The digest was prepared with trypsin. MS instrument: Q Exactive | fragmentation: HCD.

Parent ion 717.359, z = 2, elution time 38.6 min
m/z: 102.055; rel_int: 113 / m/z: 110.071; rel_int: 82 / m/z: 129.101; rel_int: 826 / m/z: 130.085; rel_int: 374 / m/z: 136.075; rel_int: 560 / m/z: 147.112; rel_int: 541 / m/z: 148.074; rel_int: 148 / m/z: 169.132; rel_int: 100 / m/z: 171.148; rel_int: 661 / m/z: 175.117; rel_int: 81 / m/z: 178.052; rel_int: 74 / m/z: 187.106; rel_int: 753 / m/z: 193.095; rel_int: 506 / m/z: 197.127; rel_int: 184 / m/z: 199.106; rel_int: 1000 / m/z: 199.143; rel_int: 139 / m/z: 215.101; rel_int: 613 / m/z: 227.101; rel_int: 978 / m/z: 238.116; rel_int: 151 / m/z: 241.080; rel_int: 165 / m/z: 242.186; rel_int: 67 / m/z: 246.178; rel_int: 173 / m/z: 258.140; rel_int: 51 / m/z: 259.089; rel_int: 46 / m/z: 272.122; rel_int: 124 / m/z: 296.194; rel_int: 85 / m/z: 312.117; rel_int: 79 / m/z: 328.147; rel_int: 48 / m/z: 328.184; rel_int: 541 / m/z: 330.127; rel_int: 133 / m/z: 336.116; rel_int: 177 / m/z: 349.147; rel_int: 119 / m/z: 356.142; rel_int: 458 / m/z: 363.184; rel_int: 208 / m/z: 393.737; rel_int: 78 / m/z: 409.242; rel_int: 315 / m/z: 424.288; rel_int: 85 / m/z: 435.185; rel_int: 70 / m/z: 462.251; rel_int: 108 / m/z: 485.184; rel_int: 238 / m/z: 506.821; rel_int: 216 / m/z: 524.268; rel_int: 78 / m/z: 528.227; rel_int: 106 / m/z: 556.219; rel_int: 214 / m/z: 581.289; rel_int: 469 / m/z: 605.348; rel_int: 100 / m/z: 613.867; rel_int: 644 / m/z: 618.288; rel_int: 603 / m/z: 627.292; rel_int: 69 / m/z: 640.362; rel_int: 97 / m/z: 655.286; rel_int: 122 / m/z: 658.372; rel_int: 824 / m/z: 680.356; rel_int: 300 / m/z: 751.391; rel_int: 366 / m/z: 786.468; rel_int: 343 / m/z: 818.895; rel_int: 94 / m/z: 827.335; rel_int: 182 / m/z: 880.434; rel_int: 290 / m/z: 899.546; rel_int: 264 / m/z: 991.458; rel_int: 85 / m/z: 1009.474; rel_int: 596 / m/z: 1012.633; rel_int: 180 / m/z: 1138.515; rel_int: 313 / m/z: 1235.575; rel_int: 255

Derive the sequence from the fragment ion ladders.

The precursor, m/z 717.359 with charge state 2+, has neutral mass 1432.703 Da.

y series, C-terminal end first, starting from the mass of water plus a proton (19.018):
y1 147.112: +128.094 = K
y2 246.178: +99.066 = V
y3 409.242: +163.064 = Y
y4 524.268: +115.026 = D
y5 581.289: +57.021 = G
y6 680.356: +99.067 = V
y7 751.391: +71.035 = A
y8 880.434: +129.043 = E
y9 1009.474: +129.040 = E
y10 1138.515: +129.041 = E
y11 1235.575: +97.060 = P
From the end of the y ladder to the whole peptide (MH+): 198.14 = a gap consistent with V + V

b ions in order from the N-terminus, measured from a proton (1.007):
b2 199.143: +198.136 = a gap consistent with V + V
b3 296.194: +97.051 = P

Result: <gap 198.136>PEEEAVGDYVK, incomplete where a mass is shown.

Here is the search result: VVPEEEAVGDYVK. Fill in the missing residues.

Gap 198.136 -> VV (198.137)
The peptide's calculated mass is 1432.709 Da.

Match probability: 99%
Fragment ions: imm. E (102.06) | y1-18 (129.10) | y1-17 (130.09) | imm. Y (136.08) | y1 (147.11) | a2 (171.15) | b2 (199.14) | y2 (246.18) | int(VGD) (272.12) | b3 (296.19) | int(EEA-18) (312.12) | int(EEA) (330.13) | int(GDY) (336.12) | int(PEE) (356.14) | y3 (409.24) | int(VGDY) (435.19) | int(PEEE) (485.18) | y4 (524.27) | int(PEEEA) (556.22) | y5 (581.29) | y11^2 (618.29) | int(PEEEAV) (655.29) | y6 (680.36) | y7 (751.39) | y8 (880.43) | y9-18 (991.46) | y9 (1009.47) | y10 (1138.52) | y11 (1235.58)